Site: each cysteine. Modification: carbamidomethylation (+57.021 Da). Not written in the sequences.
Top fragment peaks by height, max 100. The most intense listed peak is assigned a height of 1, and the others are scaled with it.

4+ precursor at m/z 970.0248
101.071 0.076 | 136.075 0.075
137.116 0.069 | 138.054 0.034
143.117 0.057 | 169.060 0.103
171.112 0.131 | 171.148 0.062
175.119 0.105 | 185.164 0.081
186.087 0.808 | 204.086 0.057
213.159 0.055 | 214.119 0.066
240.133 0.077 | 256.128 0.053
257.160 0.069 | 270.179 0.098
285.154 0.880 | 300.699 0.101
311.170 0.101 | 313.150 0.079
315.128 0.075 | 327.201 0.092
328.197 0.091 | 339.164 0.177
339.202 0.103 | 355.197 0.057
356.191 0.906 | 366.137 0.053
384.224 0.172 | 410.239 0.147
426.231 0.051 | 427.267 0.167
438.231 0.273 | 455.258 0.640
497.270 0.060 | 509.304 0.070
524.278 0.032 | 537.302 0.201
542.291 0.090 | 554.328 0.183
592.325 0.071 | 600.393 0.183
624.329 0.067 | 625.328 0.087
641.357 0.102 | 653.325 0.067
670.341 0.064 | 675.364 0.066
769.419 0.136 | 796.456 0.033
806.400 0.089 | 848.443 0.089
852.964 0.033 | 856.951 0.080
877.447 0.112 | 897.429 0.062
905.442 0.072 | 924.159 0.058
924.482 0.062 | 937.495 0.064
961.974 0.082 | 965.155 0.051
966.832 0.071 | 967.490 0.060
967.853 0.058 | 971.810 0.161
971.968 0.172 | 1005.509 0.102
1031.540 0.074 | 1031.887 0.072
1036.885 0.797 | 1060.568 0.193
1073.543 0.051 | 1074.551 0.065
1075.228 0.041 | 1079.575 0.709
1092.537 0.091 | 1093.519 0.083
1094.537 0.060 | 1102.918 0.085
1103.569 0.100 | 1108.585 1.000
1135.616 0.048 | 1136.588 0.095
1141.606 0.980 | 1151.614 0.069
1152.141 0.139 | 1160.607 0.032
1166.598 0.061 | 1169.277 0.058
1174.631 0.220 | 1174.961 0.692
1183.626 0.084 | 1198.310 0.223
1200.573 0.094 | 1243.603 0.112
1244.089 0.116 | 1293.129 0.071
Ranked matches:
- ANVAVVSGAPLQGQLVARPSSINYMVAPVTGNDVGIRR (highly likely)
Precursor mass error: -2.4 ppm
Intensity explained: 73%
Source protein: Syntenin-1 (SDCBP, O00560)
Neutral mass: 3876.070 Da
Interpreted peaks:
ion	m/z
immonium Q	101.07
immonium Y	136.08
int VA-CO	143.12
b2-NH3	169.06
int VA	171.11
y1	175.12
int LV-CO	185.16
b2	186.09
int LV	213.16
int NV	214.12
a3	257.16
int VAV	270.18
b3	285.15
y5++	300.70
int SGAP	313.15
a4	328.20
b4-NH3	339.16
int PLQ	339.20
int PVTG	355.20
b4	356.19
int NVAV	384.22
int APLQ	410.24
a5	427.27
b5-NH3	438.23
b5	455.26
int PLQGQ	524.28
b6-NH3	537.30
b6	554.33
y11++	592.33
y5	600.39
b7-NH3	624.33
b7	641.36
b9	769.42
y26+++	924.16
y29+++	1036.89
y30+++	1060.57
y20++	1073.54
y31+++	1079.58
y32+++	1108.59
y33+++	1141.61
y21++	1151.61
y34+++	1174.63
y34+++ iso1	1174.96
y35+++	1198.31

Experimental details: The sample comes from Homo sapiens. Sample details: extract: whole proteome; method: triplex SILAC (light/medium/heavy), basic reversed-phase fractionation, Q Exactive; silac mix: light lenalidomide 1 uM, medium lenalidomide 10 uM, heavy DMSO; fraction: 23. The digesting enzyme was trypsin. The experiment used HCD for fragmentation.